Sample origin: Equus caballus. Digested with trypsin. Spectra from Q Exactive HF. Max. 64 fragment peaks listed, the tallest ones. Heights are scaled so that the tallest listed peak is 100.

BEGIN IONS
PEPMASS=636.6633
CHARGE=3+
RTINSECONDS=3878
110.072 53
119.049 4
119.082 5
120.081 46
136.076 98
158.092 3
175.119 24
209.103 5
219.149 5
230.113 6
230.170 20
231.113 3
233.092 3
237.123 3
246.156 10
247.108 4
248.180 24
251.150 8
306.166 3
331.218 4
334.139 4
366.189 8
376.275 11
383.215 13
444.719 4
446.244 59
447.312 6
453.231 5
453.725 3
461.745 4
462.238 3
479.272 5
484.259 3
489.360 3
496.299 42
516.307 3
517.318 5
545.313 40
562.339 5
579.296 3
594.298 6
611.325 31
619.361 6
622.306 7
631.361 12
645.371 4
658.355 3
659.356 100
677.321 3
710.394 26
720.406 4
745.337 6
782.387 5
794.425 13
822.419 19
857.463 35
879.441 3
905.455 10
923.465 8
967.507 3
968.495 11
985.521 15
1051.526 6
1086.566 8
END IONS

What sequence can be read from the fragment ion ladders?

The 3+ precursor ion, m/z 636.6633, has neutral mass 1906.968 Da.

y series read C-terminus first; origin at water plus a proton (19.018):
y1 175.119: +156.101 = R
y2 246.156: +71.037 = A
y3 383.215: +137.059 = H
y4 496.299: +113.084 = L/I
y5 611.325: +115.026 = D
y6 710.394: +99.069 = V
y7 857.463: +147.069 = F
y8 985.521: +128.058 = Q
y9 1086.566: +101.045 = T
Beyond the last y ion, up to the whole peptide (MH+): 821.41 = unidentified residues

From a start of one proton (1.007), the b ions read from the N-terminal end:
b1 331.218: +330.211 = T with the terminal +229.16
b2 446.244: +115.026 = D
b3 545.313: +99.069 = V
b4 659.356: +114.043 = N
b5 822.419: +163.063 = Y
b6 923.465: +101.046 = T
b7 1051.526: +128.061 = Q

The assignment is (+229.16)-TDVNYTQFVDLHAR, and calculation gives its mass as 1906.974 Da. Caveat: nothing in these steps tells L from I.

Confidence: 99%
Interpreted peaks:
immonium H 110.07
immonium F 120.08
immonium Y 136.08
y1-NH3 158.09
y1 175.12
int HA 209.10
int TQ 230.11
intact tag 230.17
y2 246.16
int LH 251.15
y5++ 306.17
b1 331.22
y3-NH3 366.19
y3 383.22
b2 446.24
y4-NH3 479.27
y8-H2O++ 484.26
y4 496.30
a3 517.32
b3 545.31
y5-NH3 594.30
y5 611.33
a4 631.36
b4 659.36
y6 710.39
a5 794.43
b5 822.42
y7 857.46
b6-H2O 905.46
b6 923.47
y8-H2O 967.51
y8-NH3 968.50
y8 985.52
b7 1051.53
y9 1086.57